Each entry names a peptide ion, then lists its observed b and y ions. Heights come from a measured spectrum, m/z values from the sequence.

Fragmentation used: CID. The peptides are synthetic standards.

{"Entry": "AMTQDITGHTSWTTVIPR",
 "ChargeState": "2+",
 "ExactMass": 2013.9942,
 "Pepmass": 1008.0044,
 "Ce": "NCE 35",
 "Mz": [1355.707, 1060.579, 1254.659, 1743.837, 1197.637, 959.531, 955.430, 1630.753, 686.420, 906.966, 385.256, 872.499, 1056.478, 1468.791, 585.372, 972.486, 734.899, 1329.589, 1583.818, 432.191, 792.412, 1143.510, 1430.637, 484.324, 547.218, 761.350, 627.833, 660.302, 818.371, 856.442, 1531.685],
 "RelativeIntensity": [999, 725, 705, 509, 490, 450, 372, 313, 255, 255, 215, 215, 215, 196, 137, 137, 118, 118, 118, 98, 78, 78, 78, 59, 59, 59, 39, 39, 39, 39, 39],
 "annotation": ["y12", "y9", "y11", "b16", "y10", "y8", "b9", "b15", "y6", "y16++", "y3", "y7", "b10", "y13", "y5", "y17++", "y13++", "b12", "y14", "b4", "y14++", "b11", "b13", "y4", "b5", "b7", "y11++", "b6", "b8", "y15++", "b14"]}

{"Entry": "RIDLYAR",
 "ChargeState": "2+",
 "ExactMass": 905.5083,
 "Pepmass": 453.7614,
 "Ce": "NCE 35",
 "Mz": [522.303, 385.219, 732.404, 661.367, 750.414, 637.330, 175.119, 498.303, 270.192, 409.219, 246.156],
 "RelativeIntensity": [999, 789, 390, 260, 230, 200, 180, 110, 40, 40, 20],
 "annotation": ["y4", "b3", "b6", "b5", "y6", "y5", "y1", "b4", "b2", "y3", "y2"]}

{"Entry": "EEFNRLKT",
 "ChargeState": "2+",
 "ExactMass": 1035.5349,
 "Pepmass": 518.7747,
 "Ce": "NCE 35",
 "Mz": [454.253, 389.732, 789.389, 459.246, 778.457, 406.161, 631.389, 259.092, 676.305, 248.160, 361.245, 395.198, 917.484],
 "RelativeIntensity": [999, 619, 619, 523, 428, 238, 238, 190, 190, 143, 95, 95, 95],
 "annotation": ["y7++", "y6++", "b6", "b7++", "y6", "b3", "y5", "b2", "b5", "y2", "y3", "b6++", "b7"]}

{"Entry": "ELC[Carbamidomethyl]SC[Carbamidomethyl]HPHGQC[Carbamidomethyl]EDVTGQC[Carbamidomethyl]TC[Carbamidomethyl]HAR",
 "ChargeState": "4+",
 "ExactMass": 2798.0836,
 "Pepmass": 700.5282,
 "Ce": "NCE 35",
 "Mz": [799.649, 852.993, 671.609, 797.314, 717.298, 595.264, 770.639, 804.324, 644.293, 989.404, 545.729, 495.206, 889.854, 665.930, 805.793, 543.246, 403.165, 683.758, 806.299, 652.777, 958.383, 593.572, 383.215, 787.286, 890.688, 934.361, 1006.910, 531.878, 215.436, 246.156, 932.383, 1090.452, 466.695, 537.531, 604.236, 639.258, 719.273, 855.327, 861.343, 875.665, 905.851, 998.391, 272.126, 394.147, 539.713, 574.564, 243.134, 603.743, 623.243, 748.279, 1078.419],
 "RelativeIntensity": [999, 889, 669, 460, 360, 290, 270, 260, 240, 220, 180, 160, 160, 150, 140, 130, 120, 120, 110, 100, 100, 80, 70, 70, 70, 70, 70, 50, 40, 40, 40, 40, 30, 30, 30, 30, 30, 30, 30, 30, 30, 30, 20, 20, 20, 20, 10, 10, 10, 10, 10],
 "annotation": ["y20+++", "y21+++", "y17+++", "y13++", "y12++", "y10++", "y19+++", "y6", "y5", "y8", "y9++", "y8++", "y15++", "b17+++", "b13++", "y4", "b3", "b11++", "b20+++", "y11++", "y16++", "y15+++", "y3", "b6", "y22+++", "b16++", "y17++", "y13+++", "y5+++", "y2", "y7", "y9", "y7++", "b13+++", "b15+++", "y16+++", "b18+++", "b14++", "y14++", "b22+++", "b15++", "b17++", "y4++", "b6++", "b9++", "y14+++", "b2", "b10++", "b16+++", "b12++", "b9"]}

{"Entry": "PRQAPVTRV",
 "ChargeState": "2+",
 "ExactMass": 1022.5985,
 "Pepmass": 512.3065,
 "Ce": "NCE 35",
 "Mz": [453.767, 770.452, 254.161, 642.393, 649.378, 571.356, 453.257, 463.780, 750.426, 382.220],
 "RelativeIntensity": [999, 571, 357, 285, 285, 214, 143, 143, 143, 71],
 "annotation": ["b8++", "y7", "b2", "y6", "b6", "y5", "b4", "y8++", "b7", "b3"]}

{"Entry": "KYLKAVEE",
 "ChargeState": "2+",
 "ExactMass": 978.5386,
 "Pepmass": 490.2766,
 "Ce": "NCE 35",
 "Mz": [851.451, 688.388, 703.450, 575.304, 832.493, 405.250, 416.750, 533.345, 277.103, 426.229, 148.060, 292.166, 447.209, 604.382, 352.229, 376.171],
 "RelativeIntensity": [999, 450, 210, 200, 160, 120, 120, 100, 90, 90, 60, 60, 50, 50, 20, 20],
 "annotation": ["y7", "y6", "b6", "y5", "b7", "b3", "b7++", "b4", "y2", "y7++", "y1", "b2", "y4", "b5", "b6++", "y3"]}

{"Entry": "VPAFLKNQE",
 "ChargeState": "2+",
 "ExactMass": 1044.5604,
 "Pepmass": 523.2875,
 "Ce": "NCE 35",
 "Mz": [473.753, 849.446, 631.341, 778.409, 316.174, 197.128, 390.162, 415.234, 268.166, 449.761, 946.499, 528.318, 656.413, 898.515, 770.456],
 "RelativeIntensity": [999, 180, 170, 140, 60, 50, 50, 50, 40, 40, 40, 30, 20, 20, 10],
 "annotation": ["y8++", "y7", "y5", "y6", "y5++", "b2", "y3", "b4", "b3", "b8++", "y8", "b5", "b6", "b8", "b7"]}

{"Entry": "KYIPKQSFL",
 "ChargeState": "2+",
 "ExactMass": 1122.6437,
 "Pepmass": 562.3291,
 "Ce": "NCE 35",
 "Mz": [719.409, 405.250, 995.556, 832.493, 496.782, 292.166, 630.397, 758.456, 279.170, 494.261, 622.356, 845.488, 502.302],
 "RelativeIntensity": [999, 460, 290, 250, 80, 60, 40, 40, 30, 30, 30, 30, 20],
 "annotation": ["y6", "b3", "y8", "y7", "b8++", "b2", "b5", "b6", "y2", "y4", "y5", "b7", "b4"]}

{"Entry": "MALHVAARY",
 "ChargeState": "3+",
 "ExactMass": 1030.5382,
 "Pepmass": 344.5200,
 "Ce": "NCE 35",
 "Mz": [450.756, 415.238, 290.166, 480.257, 203.085, 358.696, 453.228, 182.081, 276.652, 409.219, 579.325, 425.739],
 "RelativeIntensity": [999, 200, 50, 50, 40, 30, 30, 20, 20, 20, 20, 10],
 "annotation": ["y8++", "y7++", "y5++", "y4", "b2", "y6++", "b4", "y1", "b5++", "y3", "y5", "b8++"]}

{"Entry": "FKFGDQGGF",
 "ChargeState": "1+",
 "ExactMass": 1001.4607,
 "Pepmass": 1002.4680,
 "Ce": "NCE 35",
 "Mz": [727.305, 595.287, 837.389, 723.346, 855.400, 780.367, 423.239, 580.236, 408.188, 480.261, 523.215],
 "RelativeIntensity": [999, 849, 639, 440, 340, 290, 110, 110, 40, 40, 40],
 "annotation": ["y7", "b5", "b8", "b6", "y8", "b7", "b3", "y6", "y4", "b4", "y5"]}

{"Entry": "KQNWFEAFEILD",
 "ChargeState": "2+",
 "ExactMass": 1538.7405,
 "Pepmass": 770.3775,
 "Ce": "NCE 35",
 "Mz": [704.352, 647.317, 1293.626, 1180.542, 1051.500, 904.431, 833.394, 590.775, 557.283, 247.129, 636.324, 489.255, 707.361, 836.404, 983.472, 360.213, 371.204, 526.253, 1169.551],
 "RelativeIntensity": [999, 829, 410, 270, 240, 160, 150, 140, 100, 90, 80, 60, 60, 60, 60, 40, 20, 20, 10],
 "annotation": ["b5", "b10++", "b10", "b9", "b8", "b7", "b6", "b9++", "b4", "y2", "y5", "y4", "y6", "y7", "y8", "y3", "b3", "b8++", "y9"]}

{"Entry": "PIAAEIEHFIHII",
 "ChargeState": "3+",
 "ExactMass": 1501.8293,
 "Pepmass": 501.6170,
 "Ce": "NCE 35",
 "Mz": [646.854, 629.833, 703.396, 611.335, 431.227, 211.144, 642.397, 390.232, 686.375, 245.186, 495.329, 382.245, 575.816, 724.388, 779.456, 511.295, 595.345, 454.753, 482.261, 1121.599, 282.181, 353.218, 561.303, 908.499],
 "RelativeIntensity": [999, 669, 290, 150, 140, 110, 110, 100, 100, 90, 70, 60, 60, 60, 60, 50, 50, 40, 40, 40, 30, 20, 10, 10],
 "annotation": ["y11++", "b11++", "y12++", "y10++", "b8++", "b2", "y5", "y6++", "b12++", "y2", "y4", "y3", "y9++", "b7", "y6", "y8++", "b6", "y7++", "b5", "b10", "b3", "b4", "b10++", "y7"]}

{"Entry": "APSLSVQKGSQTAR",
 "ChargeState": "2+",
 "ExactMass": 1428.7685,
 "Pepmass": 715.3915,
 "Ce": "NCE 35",
 "Mz": [683.372, 619.316, 875.469, 1061.570, 679.873, 631.347, 747.411, 974.538, 587.831, 811.467, 438.238, 562.294, 369.213, 531.289, 555.314, 347.204, 406.237, 487.773, 868.489, 1174.654, 1255.664, 1261.686, 256.129, 456.245, 475.262, 542.293, 628.336, 1184.627, 246.156, 592.817, 955.521],
 "RelativeIntensity": [999, 679, 380, 360, 280, 260, 260, 180, 160, 160, 120, 120, 80, 80, 80, 60, 60, 60, 60, 60, 60, 60, 40, 40, 40, 40, 40, 40, 20, 20, 20],
 "annotation": ["b7", "y6", "y8", "y10", "y13++", "y12++", "y7", "y9", "y11++", "b8", "y8++", "y5", "b4", "y10++", "b6", "y3", "b8++", "y9++", "b9", "y11", "b13", "y12", "b3", "b5", "y4", "b11++", "b13++", "b12", "y2", "b12++", "b10"]}